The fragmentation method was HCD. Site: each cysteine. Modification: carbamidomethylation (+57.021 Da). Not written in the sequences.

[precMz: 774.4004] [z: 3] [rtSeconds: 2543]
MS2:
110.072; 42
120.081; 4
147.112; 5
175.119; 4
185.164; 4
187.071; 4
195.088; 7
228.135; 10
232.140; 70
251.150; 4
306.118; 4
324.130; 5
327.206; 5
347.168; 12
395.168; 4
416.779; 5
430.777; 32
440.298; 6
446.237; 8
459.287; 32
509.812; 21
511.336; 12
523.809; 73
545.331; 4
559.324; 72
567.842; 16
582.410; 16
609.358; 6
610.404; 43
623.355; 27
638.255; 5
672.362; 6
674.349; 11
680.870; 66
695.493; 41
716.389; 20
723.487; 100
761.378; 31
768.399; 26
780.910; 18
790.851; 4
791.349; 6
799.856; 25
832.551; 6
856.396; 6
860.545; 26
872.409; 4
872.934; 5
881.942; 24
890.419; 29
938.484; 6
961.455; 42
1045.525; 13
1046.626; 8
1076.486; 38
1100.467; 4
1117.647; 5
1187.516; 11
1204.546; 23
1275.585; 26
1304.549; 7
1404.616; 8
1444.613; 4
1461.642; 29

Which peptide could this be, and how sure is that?
* RLGIAVIHGEAQDAESDLVDGR, probability 99%

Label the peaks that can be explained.
b7 = 723.487, b10²⁺ = 523.809, y5 = 559.324, y2 = 232.140, b13²⁺ = 680.870, b6 = 610.404, immonium H = 110.072, y9 = 961.455, a7 = 695.493, y10 = 1076.486, b8²⁺ = 430.777, b9²⁺ = 459.287, y7 = 761.378, y14 = 1461.642, y8 = 890.419, b12²⁺ = 623.355, b8 = 860.545, y12 = 1275.585, precursor-H2O³⁺ = 768.399, y15²⁺ = 799.856, b17²⁺ = 881.942, y11 = 1204.546, b14²⁺ = 716.389, b15²⁺ = 780.910, a6 = 582.410, b20²⁺ = 1045.525, y3 = 347.168, b5 = 511.336, y11-NH3 = 1187.516, y6 = 674.349, y4 = 446.237, y13 = 1404.616, internal-HG = 195.088, a8 = 832.551, y16²⁺ = 856.396, b13-NH3²⁺ = 672.362, y15-NH3²⁺ = 791.349, b4 = 440.298, b18²⁺ = 938.484, b17-H2O²⁺ = 872.934, internal-HGE = 324.130, b11 = 1117.647, y1 = 175.119, internal-IH = 251.150, internal-HGEA = 395.168, internal-HGE-H2O = 306.118, internal-GE = 187.071, y14-NH3 = 1444.613, y8-H2O = 872.409, y15-H2O²⁺ = 790.851